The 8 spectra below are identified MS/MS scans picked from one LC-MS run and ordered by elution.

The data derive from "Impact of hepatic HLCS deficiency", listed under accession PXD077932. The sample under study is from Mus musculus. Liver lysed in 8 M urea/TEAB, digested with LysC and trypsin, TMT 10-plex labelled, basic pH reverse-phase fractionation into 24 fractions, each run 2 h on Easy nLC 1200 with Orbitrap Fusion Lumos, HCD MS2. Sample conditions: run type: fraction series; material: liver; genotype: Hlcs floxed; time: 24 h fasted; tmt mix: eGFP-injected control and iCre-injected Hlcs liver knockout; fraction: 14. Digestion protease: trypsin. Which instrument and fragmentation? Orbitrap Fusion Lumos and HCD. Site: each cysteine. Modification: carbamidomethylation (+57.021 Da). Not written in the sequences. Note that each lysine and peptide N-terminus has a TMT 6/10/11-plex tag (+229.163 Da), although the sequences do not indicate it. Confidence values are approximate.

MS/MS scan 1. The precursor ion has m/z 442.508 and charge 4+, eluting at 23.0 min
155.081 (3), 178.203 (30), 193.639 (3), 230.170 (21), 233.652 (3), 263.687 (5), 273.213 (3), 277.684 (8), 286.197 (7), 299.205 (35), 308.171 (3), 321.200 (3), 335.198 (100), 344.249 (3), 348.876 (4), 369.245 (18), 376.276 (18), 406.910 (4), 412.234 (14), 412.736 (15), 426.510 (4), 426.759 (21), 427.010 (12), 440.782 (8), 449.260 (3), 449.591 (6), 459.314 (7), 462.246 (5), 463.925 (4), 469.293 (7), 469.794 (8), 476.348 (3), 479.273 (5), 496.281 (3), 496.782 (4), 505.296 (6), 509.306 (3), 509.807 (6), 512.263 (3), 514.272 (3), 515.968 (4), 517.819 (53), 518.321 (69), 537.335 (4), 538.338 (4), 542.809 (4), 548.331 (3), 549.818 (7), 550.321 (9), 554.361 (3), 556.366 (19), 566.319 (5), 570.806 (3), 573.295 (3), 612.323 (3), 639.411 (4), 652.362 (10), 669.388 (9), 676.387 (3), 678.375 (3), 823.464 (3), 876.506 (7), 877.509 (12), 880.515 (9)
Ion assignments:
m/z 376.276: y1 +K
m/z 549.818: y8++
m/z 193.639: b1++ +R
m/z 554.361: b3 +PA
m/z 277.684: b3++
m/z 669.388: b4 +D
m/z 335.198: b4++
m/z 823.464: b6 +PG
m/z 412.234: b6++
m/z 496.281: b8++ +PA
m/z 459.314: y2-CH4SO
m/z 556.366: y3-CH4SO
m/z 517.819: y8-CH4SO++
m/z 233.652: b2-NH3++
m/z 537.335: b3-NH3
m/z 652.362: b4-NH3
m/z 426.510: precursor-CH4SO++++
m/z 479.273: int(PGPAR)
m/z 230.170: whole tag
m/z 412.736: b6++ 13C
m/z 550.321: y8++ 13C
Sequences that fit:
- RPADPGPARPM(ox)K [99%]
Chemical formula: C71[13C]8H133N21[15N]2O20S | Monoisotopic mass: 1766.0027 Da | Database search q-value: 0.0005 | Organism: Mus musculus | Observed mass: 1766.003 Da

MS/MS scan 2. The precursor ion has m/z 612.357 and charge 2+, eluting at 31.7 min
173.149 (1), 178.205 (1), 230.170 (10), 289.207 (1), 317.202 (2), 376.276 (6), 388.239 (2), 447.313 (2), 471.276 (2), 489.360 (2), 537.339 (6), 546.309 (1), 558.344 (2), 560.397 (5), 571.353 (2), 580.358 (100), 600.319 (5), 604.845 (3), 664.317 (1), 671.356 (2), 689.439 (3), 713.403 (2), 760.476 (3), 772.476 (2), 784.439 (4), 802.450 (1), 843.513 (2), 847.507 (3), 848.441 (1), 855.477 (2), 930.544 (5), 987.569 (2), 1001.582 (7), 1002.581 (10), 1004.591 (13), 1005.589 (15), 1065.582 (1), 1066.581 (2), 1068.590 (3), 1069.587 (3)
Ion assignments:
m/z 376.276: y1 +K
m/z 447.313: y2 +A
m/z 560.397: y3 +L
m/z 689.439: y4 +E
m/z 760.476: y5 +A
m/z 847.507: y6 +S
m/z 664.317: b4
m/z 848.441: b6 +LA
m/z 471.276: b3-CH4SO
m/z 600.319: b4-CH4SO
m/z 713.403: b5-CH4SO
m/z 784.439: b6-CH4SO
m/z 580.358: precursor-CH4SO++
m/z 230.170: whole tag
Sequences that fit:
- M(ox)SAELAK [85%]
- SAM(ox)EALK [5%]
Chemical formula: C47[13C]8H96N10[15N]2O16S | Monoisotopic mass: 1222.6997 Da | Observed mass: 1222.699 Da

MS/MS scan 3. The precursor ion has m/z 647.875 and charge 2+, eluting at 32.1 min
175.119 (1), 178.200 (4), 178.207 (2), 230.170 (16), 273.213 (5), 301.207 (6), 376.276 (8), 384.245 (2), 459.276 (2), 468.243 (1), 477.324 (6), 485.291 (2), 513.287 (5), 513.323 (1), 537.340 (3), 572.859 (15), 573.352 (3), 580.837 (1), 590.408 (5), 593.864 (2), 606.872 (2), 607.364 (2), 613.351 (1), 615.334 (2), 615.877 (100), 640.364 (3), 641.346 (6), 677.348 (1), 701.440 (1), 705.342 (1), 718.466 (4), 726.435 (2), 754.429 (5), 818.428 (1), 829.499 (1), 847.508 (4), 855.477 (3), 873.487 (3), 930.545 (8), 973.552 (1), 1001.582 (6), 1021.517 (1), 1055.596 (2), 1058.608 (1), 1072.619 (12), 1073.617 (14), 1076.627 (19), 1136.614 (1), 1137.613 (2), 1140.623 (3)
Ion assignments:
m/z 376.276: y1 +K
m/z 477.324: y2 +T
m/z 590.408: y3 +L
m/z 718.466: y4 +Q
m/z 847.508: y5 +E
m/z 301.207: b1 +A
m/z 705.342: b4 +M(ox)EQ
m/z 818.428: b5 +L
m/z 701.440: y4-NH3
m/z 829.499: y5-H2O
m/z 930.545: y6-CH4SO
m/z 384.245: b2-CH4SO
m/z 513.287: b3-CH4SO
m/z 641.346: b4-CH4SO
m/z 754.429: b5-CH4SO
m/z 855.477: b6-CH4SO
m/z 273.213: a1
m/z 677.348: a4
m/z 615.877: precursor-CH4SO++
m/z 230.170: whole tag
Sequences that fit:
- AM(ox)EQLTK [90%]
Chemical formula: C50[13C]8H101N11[15N]2O17S | Monoisotopic mass: 1293.7368 Da | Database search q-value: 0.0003 | Organism: Mus musculus | Observed mass: 1293.735 Da

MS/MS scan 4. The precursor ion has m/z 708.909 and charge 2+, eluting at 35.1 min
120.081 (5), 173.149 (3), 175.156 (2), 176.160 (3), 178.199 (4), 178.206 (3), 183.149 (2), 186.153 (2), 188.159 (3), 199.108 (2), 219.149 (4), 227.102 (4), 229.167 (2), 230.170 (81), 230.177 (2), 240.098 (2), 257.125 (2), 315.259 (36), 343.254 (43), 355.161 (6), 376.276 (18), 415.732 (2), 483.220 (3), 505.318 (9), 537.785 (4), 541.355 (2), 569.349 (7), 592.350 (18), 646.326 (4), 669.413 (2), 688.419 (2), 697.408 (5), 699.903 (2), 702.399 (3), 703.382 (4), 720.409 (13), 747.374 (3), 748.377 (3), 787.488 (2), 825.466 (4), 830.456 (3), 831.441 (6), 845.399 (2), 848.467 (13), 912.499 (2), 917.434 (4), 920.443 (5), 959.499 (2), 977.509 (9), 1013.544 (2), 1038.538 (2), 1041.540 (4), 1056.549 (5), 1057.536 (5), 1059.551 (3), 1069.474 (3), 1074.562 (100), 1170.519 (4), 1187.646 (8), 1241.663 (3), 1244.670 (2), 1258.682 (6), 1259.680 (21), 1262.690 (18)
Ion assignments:
m/z 376.276: y1 +K
m/z 505.318: y2 +E
m/z 592.350: y3 +S
m/z 720.409: y4 +Q
m/z 848.467: y5 +Q
m/z 977.509: y6 +E
m/z 1074.562: y7 +P
m/z 537.785: y7++
m/z 343.254: b1 +L
m/z 569.349: b3 +PE
m/z 697.408: b4 +Q
m/z 825.466: b5 +Q
m/z 912.499: b6 +S
m/z 1041.540: b7 +E
m/z 702.399: y4-H2O
m/z 703.382: y4-NH3
m/z 830.456: y5-H2O
m/z 831.441: y5-NH3
m/z 415.732: y5-H2O++
m/z 959.499: y6-H2O
m/z 1056.549: y7-H2O
m/z 1057.536: y7-NH3
m/z 315.259: a1
m/z 541.355: a3
m/z 669.413: a4
m/z 1013.544: a7
m/z 699.903: precursor-H2O++
m/z 199.108: int(PE-CO)
m/z 227.102: int(PE)
m/z 257.125: int(QQ)
m/z 355.161: int(PEQ)
m/z 483.220: int(PEQQ)
m/z 230.170: whole tag
Sequences that fit:
- LPEQQSEK [99%]
Chemical formula: C56[13C]8H107N13[15N]2O20 | Monoisotopic mass: 1415.8026 Da | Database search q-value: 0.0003 | Organism: Mus musculus | Observed mass: 1415.803 Da

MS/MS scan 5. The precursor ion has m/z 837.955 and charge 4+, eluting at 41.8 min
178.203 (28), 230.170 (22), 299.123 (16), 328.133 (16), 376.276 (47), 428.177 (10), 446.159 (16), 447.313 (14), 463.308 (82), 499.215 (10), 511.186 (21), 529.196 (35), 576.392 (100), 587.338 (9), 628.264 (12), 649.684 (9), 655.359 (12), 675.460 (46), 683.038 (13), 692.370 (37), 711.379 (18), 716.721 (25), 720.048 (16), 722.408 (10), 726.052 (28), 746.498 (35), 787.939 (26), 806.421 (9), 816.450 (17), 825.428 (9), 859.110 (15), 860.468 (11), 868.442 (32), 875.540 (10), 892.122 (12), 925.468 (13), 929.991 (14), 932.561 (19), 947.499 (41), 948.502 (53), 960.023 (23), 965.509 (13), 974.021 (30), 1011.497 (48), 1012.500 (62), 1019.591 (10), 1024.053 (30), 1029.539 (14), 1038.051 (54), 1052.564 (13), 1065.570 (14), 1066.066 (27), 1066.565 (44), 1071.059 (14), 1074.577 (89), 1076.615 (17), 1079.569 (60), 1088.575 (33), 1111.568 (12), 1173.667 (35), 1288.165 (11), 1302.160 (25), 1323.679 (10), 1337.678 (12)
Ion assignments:
m/z 376.276: y1 +K
m/z 463.308: y2 +S
m/z 576.392: y3 +L
m/z 675.460: y4 +V
m/z 746.498: y5 +A
m/z 875.540: y6 +E
m/z 932.561: y7 +G
m/z 1019.591: y8 +S
m/z 1076.615: y9 +G
m/z 1173.667: y10 +P
m/z 587.338: y10++
m/z 787.939: b12++
m/z 974.021: b16++
m/z 649.684: b16+++
m/z 1038.051: b17++ +Q
m/z 692.370: b17+++
m/z 1088.575: b18++ +T
m/z 726.052: b18+++
m/z 806.421: b21+++ +PGS
m/z 825.428: b22+++ +G
m/z 1302.160: b23++ +E
m/z 868.442: b23+++
m/z 1337.678: b24++ +A
m/z 892.122: b24+++
m/z 929.991: b15-NH3++
m/z 965.509: b16-NH3++
m/z 1029.539: b17-NH3++
m/z 1079.569: b18-H2O++
m/z 428.177: int(PGSGE)
m/z 499.215: int(PGSGEA)
m/z 230.170: whole tag
Sequences that fit:
- AQRPSQVHGLRDETAAQTPGSGEAVLSK [90%]
Chemical formula: C136[13C]8H240N42[15N]2O47 | Monoisotopic mass: 3347.7952 Da | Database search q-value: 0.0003 | Organism: Mus musculus | Observed mass: 3347.791 Da

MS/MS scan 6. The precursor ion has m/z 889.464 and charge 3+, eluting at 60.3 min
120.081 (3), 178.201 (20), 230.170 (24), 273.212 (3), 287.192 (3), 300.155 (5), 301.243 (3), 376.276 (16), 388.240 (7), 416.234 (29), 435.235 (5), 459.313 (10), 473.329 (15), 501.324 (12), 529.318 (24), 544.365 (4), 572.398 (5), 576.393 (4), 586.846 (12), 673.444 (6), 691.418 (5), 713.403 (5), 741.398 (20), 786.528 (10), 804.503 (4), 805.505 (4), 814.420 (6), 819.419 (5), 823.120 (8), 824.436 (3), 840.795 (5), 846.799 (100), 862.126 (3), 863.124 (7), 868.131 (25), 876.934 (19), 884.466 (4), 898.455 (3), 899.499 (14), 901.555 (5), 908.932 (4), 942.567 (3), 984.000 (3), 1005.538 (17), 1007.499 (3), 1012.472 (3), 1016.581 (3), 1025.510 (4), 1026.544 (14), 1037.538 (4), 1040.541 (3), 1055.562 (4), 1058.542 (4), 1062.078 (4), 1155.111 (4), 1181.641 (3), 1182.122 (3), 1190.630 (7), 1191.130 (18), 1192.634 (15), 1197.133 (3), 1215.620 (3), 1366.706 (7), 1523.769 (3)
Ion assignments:
m/z 376.276: y1 +K
m/z 287.192: b1 +G
m/z 416.234: b2 +E
m/z 529.318: b3 +I
m/z 741.398: b5 +PD
m/z 908.932: b14++
m/z 459.313: y2-CH4SO
m/z 572.398: y3-CH4SO
m/z 673.444: y4-CH4SO
m/z 786.528: y5-CH4SO
m/z 901.555: y6-CH4SO
m/z 1016.581: y7-CH4SO
m/z 824.436: b6-CH4SO
m/z 1025.510: b8-CH4SO
m/z 1366.706: b11-CH4SO
m/z 388.240: a2
m/z 501.324: a3
m/z 713.403: a5
m/z 868.131: precursor-CH4SO+++
m/z 230.170: whole tag
Sequences that fit:
- GEIPDM(ox)NSILDRDDLTIM(ox)K [90%]
Chemical formula: C107[13C]8H194N26[15N]2O39S2 | Monoisotopic mass: 2665.3708 Da | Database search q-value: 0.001 | Organism: Mus musculus | Observed mass: 2665.370 Da

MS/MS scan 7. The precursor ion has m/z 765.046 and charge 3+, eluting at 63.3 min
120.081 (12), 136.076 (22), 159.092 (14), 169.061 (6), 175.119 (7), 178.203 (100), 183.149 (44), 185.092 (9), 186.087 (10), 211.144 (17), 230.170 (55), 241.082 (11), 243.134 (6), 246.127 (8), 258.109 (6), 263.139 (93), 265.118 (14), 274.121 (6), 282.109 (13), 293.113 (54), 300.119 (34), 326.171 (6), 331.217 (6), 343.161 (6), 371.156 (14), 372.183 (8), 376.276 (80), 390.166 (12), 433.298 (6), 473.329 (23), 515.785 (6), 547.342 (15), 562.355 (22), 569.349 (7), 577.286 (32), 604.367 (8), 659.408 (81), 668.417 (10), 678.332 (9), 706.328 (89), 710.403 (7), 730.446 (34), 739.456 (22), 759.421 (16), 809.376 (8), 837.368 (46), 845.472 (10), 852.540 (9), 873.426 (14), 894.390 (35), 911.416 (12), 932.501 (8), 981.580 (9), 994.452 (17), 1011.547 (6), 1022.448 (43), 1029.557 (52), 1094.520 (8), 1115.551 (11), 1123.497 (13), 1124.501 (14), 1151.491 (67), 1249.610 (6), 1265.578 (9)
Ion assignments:
m/z 376.276: y1 +K
m/z 562.355: y2 +W
m/z 659.408: y3 +P
m/z 730.446: y4 +A
m/z 845.472: y5 +D
m/z 932.501: y6 +S
m/z 1029.557: y7 +P
m/z 331.217: b1 +T
m/z 577.286: b3 +MD
m/z 706.328: b4 +E
m/z 837.368: b5 +M
m/z 894.390: b6 +G
m/z 1022.448: b7 +Q
m/z 1151.491: b8 +E
m/z 1011.547: y7-H2O
m/z 678.332: a4
m/z 809.376: a5
m/z 994.452: a7
m/z 1123.497: a8
m/z 183.149: int(IP-CO)
m/z 185.092: int(PS)
m/z 186.087: int(GQ)
m/z 211.144: int(IP)
m/z 243.134: int(EI)
m/z 258.109: int(QE)
m/z 282.109: int(PSD-H2O)
m/z 300.119: int(PSD)
m/z 371.156: int(PSDA)
m/z 159.092: imm(W)
m/z 230.170: whole tag
m/z 1124.501: a8 13C
Sequences that fit:
- TMDEMGQEIPSDAPWK [99%]
Chemical formula: C94[13C]8H159N21[15N]2O32S2 | Monoisotopic mass: 2292.1172 Da | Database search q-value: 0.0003 | Organism: Mus musculus | Observed mass: 2292.116 Da

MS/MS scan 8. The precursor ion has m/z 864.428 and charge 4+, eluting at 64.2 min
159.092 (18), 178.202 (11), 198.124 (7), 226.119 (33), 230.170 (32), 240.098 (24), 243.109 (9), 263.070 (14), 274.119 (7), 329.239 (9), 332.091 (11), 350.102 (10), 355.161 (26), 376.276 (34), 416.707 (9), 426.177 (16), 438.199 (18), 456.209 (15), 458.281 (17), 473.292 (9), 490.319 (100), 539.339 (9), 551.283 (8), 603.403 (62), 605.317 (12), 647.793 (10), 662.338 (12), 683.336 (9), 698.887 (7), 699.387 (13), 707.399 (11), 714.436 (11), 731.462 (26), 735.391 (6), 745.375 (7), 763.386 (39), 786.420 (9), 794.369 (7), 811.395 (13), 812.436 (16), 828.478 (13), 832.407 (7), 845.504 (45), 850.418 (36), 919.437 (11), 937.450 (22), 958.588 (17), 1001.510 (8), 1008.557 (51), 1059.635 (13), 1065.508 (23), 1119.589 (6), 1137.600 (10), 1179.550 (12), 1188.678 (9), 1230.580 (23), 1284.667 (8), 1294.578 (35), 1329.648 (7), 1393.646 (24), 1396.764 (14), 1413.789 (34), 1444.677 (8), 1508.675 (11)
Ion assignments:
m/z 376.276: y1 +K
m/z 490.319: y2 +N
m/z 603.403: y3 +I
m/z 731.462: y4 +Q
m/z 845.504: y5 +N
m/z 958.588: y6 +L
m/z 1059.635: y7 +T
m/z 1188.678: y8 +E
m/z 1413.789: y10 +PQ
m/z 707.399: y10++
m/z 329.239: b1 +V
m/z 458.281: b2 +E
m/z 605.317: b3 +M(ox)
m/z 662.338: b4 +G
m/z 763.386: b5 +T
m/z 850.418: b6 +S
m/z 937.450: b7 +S
m/z 1065.508: b8 +Q
m/z 1179.550: b9 +N
m/z 1294.578: b10 +D
m/z 1393.646: b11 +V
m/z 1508.675: b12 +D
m/z 473.292: y2-NH3
m/z 714.436: y4-NH3
m/z 828.478: y5-NH3
m/z 1396.764: y10-NH3
m/z 698.887: y10-NH3++
m/z 699.387: b5-CH4SO
m/z 745.375: b5-H2O
m/z 786.420: b6-CH4SO
m/z 832.407: b6-H2O
m/z 919.437: b7-H2O
m/z 1001.510: b8-CH4SO
m/z 1230.580: b10-CH4SO
m/z 1329.648: b11-CH4SO
m/z 1444.677: b12-CH4SO
m/z 735.391: a5
m/z 198.124: int(PQ-CO)
m/z 226.119: int(PQ)
m/z 243.109: int(QN)
m/z 263.070: int(DM(ox))
m/z 274.119: int(SW)
m/z 332.091: int(DM(ox)S-H2O)
m/z 350.102: int(DM(ox)S)
m/z 355.161: int(PQE)
m/z 456.209: int(PQET)
m/z 683.336: int(PQETLN)
m/z 159.092: imm(W)
m/z 230.170: whole tag
Sequences that fit:
- VEM(ox)GTSSQNDVDM(ox)SWIPQETLNQINK [99%]
Chemical formula: C140[13C]8H238N36[15N]2O52S2 | Monoisotopic mass: 3453.6798 Da | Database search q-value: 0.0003 | Organism: Mus musculus | Observed mass: 3453.683 Da